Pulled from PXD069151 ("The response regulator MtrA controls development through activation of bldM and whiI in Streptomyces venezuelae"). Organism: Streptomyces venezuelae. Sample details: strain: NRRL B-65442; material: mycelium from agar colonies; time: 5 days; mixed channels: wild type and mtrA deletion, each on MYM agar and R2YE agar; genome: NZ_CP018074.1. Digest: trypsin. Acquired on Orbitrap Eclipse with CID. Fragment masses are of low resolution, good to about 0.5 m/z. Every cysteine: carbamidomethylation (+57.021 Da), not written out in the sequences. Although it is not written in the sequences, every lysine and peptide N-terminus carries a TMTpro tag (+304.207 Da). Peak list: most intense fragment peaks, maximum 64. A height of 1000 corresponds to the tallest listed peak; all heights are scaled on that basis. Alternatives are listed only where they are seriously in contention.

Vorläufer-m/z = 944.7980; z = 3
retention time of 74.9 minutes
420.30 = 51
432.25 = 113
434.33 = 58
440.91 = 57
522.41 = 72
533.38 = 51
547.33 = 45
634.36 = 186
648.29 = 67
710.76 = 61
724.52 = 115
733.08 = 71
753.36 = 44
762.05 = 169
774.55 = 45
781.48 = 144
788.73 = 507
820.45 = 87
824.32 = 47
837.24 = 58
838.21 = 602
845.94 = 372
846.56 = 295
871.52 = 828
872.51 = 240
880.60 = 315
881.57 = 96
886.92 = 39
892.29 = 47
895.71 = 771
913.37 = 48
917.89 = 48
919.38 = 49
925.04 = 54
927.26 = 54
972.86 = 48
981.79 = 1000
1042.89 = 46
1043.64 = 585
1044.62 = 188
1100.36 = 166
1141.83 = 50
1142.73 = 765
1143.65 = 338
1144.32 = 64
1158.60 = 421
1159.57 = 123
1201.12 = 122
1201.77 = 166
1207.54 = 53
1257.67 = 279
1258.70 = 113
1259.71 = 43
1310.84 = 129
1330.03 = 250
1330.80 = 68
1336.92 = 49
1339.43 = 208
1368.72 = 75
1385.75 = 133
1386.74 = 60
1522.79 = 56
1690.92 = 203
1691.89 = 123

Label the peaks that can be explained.
432.25: y4 | 547.33: y5 +D | 774.55: y7 +LN | 871.52: y8 +P | 1158.60: y11 +DGD | 1257.67: y12 +V | 1385.75: y13 +Q | 1522.79: y14 +H | 762.05: y14^2 | 1690.92: y16 +PA | 845.94: y16^2 | 1100.36: y20^2 | 420.30: b1 +D | 634.36: b3 +VD | 781.48: b4 +F | 880.60: b5 +V | 1142.73: b7 +YV | 1310.84: b9 +PA | 724.52: b10^2 +H | 788.73: b11^2 +Q | 838.21: b12^2 +V | 981.79: b15^2 +DGD | 1201.12: b19^2 | 1330.03: b22^2 +AAD | 1368.72: y13-17 | 895.71: y17^2 or b13^2 | 1043.64: b6 or y10 | 872.51: y8 M+1 | 881.57: b5 M+1 | 1159.57: y11 M+1 | 1258.70: y12 M+1 | 1386.74: y13 M+1 | 1691.89: y16 M+1

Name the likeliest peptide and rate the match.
{"DVDFVYVPAHQVDGDPLNDAADR": "99%"}

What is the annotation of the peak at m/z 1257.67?
The identity of the m/z 1257.67 peak is y12: the last 12 residues (VDGDPLNDAADR), charge 1+.

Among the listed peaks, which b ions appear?
b1, b3, b4, b5, b7, b9, b10, b11, b12, b15, b19 and b22.

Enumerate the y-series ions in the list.
y4, y5, y7, y8, y11, y12, y13, y14, y16 and y20.

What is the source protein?
Ribonuclease H (rnhA, A0A5P2B0T8), residues 117 to 139.